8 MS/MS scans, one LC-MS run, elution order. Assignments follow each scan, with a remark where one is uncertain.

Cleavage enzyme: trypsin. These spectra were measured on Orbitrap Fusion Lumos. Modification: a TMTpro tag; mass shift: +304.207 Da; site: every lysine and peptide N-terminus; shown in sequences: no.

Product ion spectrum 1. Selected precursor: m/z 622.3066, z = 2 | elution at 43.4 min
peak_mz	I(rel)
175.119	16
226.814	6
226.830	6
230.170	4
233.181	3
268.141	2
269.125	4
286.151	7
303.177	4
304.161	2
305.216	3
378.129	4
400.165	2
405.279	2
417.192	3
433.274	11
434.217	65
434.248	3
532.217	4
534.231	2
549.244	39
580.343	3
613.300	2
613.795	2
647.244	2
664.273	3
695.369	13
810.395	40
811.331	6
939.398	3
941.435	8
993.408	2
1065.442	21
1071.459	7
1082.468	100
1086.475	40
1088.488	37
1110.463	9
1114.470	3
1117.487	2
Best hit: QFDDMQR (prob. 99%)
Assigned peaks:
175.119,y1
286.151,y2-NH3
303.177,y2
305.216,intact tag
378.129,int FDD
405.279,a1
417.192,y3-NH3
433.274,b1
434.217,y3
532.217,y4-NH3
549.244,y4
580.343,b2
613.300,prec-H2O²⁺
613.795,prec-NH3²⁺
647.244,y5-NH3
664.273,y5
695.369,b3
810.395,b4
941.435,b5

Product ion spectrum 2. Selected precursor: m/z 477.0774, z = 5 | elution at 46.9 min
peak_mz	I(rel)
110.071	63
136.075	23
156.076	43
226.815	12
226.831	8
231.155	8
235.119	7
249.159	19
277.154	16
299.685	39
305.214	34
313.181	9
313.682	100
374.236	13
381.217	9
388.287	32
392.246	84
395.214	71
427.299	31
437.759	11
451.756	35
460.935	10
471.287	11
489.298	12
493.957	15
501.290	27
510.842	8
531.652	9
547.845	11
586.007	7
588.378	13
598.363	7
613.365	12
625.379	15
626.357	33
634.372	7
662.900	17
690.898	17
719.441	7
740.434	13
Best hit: SPHYIVMNDKKH (prob. 99%)
Assigned peaks:
110.071,imm. H
136.075,imm. Y
156.076,y1
235.119,int PH
249.159,int YI-CO
277.154,int YI
305.214,intact tag
313.682,b3²⁺
392.246,b1
395.214,b4²⁺
451.756,b5²⁺
460.935,y6³⁺
471.287,b2-H2O
489.298,b2
493.957,y7³⁺
501.290,b6²⁺
510.842,y3²⁺
531.652,y8³⁺
586.007,y9³⁺
588.378,y2
598.363,a3
625.379,y5²⁺
626.357,b3
690.898,y6²⁺
740.434,y7²⁺

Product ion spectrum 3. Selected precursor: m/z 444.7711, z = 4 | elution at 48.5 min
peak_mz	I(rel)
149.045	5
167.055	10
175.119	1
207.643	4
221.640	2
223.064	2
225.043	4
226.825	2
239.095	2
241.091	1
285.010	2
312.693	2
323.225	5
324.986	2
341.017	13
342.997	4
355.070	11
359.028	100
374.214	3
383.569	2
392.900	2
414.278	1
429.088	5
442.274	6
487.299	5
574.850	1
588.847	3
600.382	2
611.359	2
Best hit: HIAVKESEVR (prob. 45%)
Assigned peaks:
175.119,y1
221.640,b1²⁺
414.278,a1
442.274,b1
611.359,y8²⁺

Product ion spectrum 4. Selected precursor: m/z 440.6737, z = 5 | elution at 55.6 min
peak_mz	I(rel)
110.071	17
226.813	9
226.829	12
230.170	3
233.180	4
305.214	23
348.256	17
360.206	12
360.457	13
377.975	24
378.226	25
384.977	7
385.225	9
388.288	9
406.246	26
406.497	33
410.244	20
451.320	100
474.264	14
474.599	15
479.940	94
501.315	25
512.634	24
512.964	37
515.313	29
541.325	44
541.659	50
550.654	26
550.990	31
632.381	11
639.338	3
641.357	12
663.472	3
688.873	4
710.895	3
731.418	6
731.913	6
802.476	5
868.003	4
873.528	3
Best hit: MNIRPLHDRVIVK (prob. 70%)
Assigned peaks:
110.071,imm. H
305.214,intact tag
410.244,b4²⁺
451.320,y1
479.940,b9³⁺
512.964,b10³⁺
515.313,b6²⁺
550.654,b11³⁺
550.990,b11³⁺+i
641.357,b8²⁺
663.472,y3
710.895,b9-NH3²⁺

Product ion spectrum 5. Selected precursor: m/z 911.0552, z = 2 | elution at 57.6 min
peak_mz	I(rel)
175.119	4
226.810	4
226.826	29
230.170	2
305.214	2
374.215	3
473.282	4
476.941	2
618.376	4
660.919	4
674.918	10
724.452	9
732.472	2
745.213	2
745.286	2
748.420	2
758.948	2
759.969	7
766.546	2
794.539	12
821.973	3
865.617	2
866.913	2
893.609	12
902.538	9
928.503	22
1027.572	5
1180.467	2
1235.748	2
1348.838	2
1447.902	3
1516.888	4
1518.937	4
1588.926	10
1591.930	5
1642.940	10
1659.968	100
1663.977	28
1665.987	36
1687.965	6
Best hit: GKVPMNIVAQR (prob. 99%)
Assigned peaks:
175.119,y1
305.214,intact tag
374.215,y3
473.282,y4
618.376,b6²⁺
674.918,b7²⁺
724.452,b8²⁺
759.969,b9²⁺
766.546,a2
794.539,b2
865.617,a3
893.609,b3
902.538,prec-NH3²⁺
928.503,y8
1027.572,y9
1235.748,b6
1348.838,b7
1447.902,b8
1518.937,b9

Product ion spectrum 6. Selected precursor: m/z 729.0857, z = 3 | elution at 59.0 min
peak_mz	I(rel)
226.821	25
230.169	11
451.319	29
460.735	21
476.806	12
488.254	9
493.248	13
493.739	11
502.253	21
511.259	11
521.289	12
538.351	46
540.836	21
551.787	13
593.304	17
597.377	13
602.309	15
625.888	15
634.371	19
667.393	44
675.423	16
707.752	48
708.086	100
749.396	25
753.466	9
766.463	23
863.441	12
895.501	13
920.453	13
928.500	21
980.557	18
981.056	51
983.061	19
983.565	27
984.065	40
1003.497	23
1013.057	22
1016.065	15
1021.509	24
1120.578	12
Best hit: SKQQIGVVGM[+15.9949]AVMGR (prob. 60%); SKQQIGVVGMAVM[+15.9949]GR (prob. 30%)
Assigned peaks (best match):
476.806,b3²⁺
540.836,b4²⁺
597.377,b5²⁺
625.888,b6²⁺
675.423,b7²⁺
707.752,prec-CH4SO³⁺
708.086,prec-CH4SO³⁺+i
753.466,b9²⁺
928.500,y10-CH4SO
Looks chimeric with: SELDNGTVTAEVESK (3+, m/z 729.73): y1 451.319, b2 521.289, y2 538.351, b3 634.371, y3 667.393, b4 749.396, y4 766.463, b5 863.441, y5 895.501, b7 1021.509, b8 1120.578

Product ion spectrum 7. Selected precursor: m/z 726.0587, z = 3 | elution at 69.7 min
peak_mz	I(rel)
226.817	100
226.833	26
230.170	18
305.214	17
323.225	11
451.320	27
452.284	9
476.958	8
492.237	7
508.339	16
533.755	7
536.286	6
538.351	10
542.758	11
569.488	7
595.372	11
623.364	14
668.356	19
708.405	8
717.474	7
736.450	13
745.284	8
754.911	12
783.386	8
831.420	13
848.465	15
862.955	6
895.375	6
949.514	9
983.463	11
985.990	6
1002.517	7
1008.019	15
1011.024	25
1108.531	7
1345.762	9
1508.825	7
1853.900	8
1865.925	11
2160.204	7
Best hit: FTDYYNLAYNKR (prob. 55%)
Assigned peaks:
305.214,intact tag
452.284,b1
668.356,b3
754.911,y9²⁺
831.420,b4
862.955,y11²⁺
1108.531,b6
1345.762,y8
1508.825,y9

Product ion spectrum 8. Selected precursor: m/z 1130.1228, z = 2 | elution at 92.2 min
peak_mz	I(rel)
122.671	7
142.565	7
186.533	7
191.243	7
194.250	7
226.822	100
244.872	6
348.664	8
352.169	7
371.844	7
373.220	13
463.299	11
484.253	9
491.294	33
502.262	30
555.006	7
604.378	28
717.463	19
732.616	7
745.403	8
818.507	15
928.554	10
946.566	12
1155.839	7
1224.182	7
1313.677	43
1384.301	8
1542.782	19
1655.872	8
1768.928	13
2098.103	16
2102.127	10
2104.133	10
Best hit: WLLTQPEILMLDEPTR (prob. 90%)
Assigned peaks:
373.220,y3
463.299,a1
484.253,y4-H2O
491.294,b1
502.262,y4
604.378,b2
717.463,b3
818.507,b4
928.554,b5-H2O
946.566,b5
1313.677,y11
1542.782,y13
1655.872,y14